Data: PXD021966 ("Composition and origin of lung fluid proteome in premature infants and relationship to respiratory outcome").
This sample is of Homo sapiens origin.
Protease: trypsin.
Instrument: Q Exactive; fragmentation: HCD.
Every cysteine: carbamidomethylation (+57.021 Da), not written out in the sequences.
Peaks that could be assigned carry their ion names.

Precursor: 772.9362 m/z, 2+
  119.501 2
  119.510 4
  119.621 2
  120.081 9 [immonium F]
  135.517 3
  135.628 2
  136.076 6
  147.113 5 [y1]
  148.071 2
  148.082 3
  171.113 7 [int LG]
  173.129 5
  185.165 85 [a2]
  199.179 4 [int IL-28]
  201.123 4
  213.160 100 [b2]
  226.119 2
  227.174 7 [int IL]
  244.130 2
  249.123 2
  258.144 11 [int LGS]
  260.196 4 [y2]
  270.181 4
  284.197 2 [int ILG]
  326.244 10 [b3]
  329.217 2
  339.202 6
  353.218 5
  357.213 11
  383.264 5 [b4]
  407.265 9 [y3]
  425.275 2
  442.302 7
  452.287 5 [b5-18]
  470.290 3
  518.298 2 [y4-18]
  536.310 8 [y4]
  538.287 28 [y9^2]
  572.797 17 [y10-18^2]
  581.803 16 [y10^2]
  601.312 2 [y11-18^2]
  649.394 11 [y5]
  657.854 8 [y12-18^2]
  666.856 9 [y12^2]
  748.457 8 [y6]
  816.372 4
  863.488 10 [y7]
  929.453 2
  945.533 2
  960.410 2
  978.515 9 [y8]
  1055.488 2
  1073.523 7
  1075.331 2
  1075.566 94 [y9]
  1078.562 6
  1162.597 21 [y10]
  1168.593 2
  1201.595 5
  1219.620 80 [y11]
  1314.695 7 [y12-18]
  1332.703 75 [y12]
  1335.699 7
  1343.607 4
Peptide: VILGSPDDVLEFLK
Conf.: 99%
Modifications: none
Molecular formula: C72H117N15O22
Monoisotopic mass: 1543.8498 Da
Source protein: Fructose-1,6-bisphosphatase 1 (FBP1, P09467)
Measured neutral mass: 1543.858 Da
Order not fixed by the main ion series: V1-I2